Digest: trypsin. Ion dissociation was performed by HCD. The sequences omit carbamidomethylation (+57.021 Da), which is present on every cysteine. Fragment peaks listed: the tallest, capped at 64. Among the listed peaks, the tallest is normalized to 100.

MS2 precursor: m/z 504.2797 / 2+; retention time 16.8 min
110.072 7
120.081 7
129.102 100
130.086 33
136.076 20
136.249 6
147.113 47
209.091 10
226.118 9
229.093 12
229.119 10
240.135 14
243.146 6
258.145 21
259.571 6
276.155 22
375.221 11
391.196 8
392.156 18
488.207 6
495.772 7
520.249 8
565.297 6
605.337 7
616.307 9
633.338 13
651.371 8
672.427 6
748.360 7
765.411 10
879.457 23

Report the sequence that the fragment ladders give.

Precursor record: m/z 504.2797 | charge 2+ | neutral mass 1006.545 Da.

Series: y; read from: C-terminus; start: water plus a proton (19.018):
y1 147.113: +128.095 = K
y2 276.155: +129.042 = E
y3 375.221: +99.066 = V
y5 651.371: +276.150 = a gap, perhaps L/I + Y
y6 765.411: +114.040 = N
y7 879.457: +114.046 = N
How far from the last y ion to MH+? 128.10 = K

b series (read from the N-terminus; start 1.007, a proton):
b2 243.146: +242.139 = a gap, perhaps E + L/I, or K + N
b4 520.249: +277.103 = a gap, perhaps N + Y
b5 633.338: +113.089 = L/I
Gap from the last b ion to MH+ - H2O: 356.20 = an unread stretch

Between the cleavages of b 520.249 and y 651.371, by the precursor mass: 163.06 = Y

The peptide that matches is KNNYLVEK, with a calculated mass of 1006.545 Da. The ladders do not distinguish L from I.

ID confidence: high
Peak assignments: 147.113 y1; 276.155 y2; 375.221 y3; 651.371 y5; 765.411 y6; 879.457 y7; 243.146 b2; 520.249 b4; 633.338 b5; 129.102 y1-H2O; 130.086 y1-NH3; 258.145 y2-H2O; 226.118 b2-NH3; 616.307 b5-NH3; 605.337 a5; 495.772 precursor-NH3++; 229.093 int(NN); 229.119 int(VE); 391.196 int(NYL); 392.156 int(NNY); 136.076 Y immonium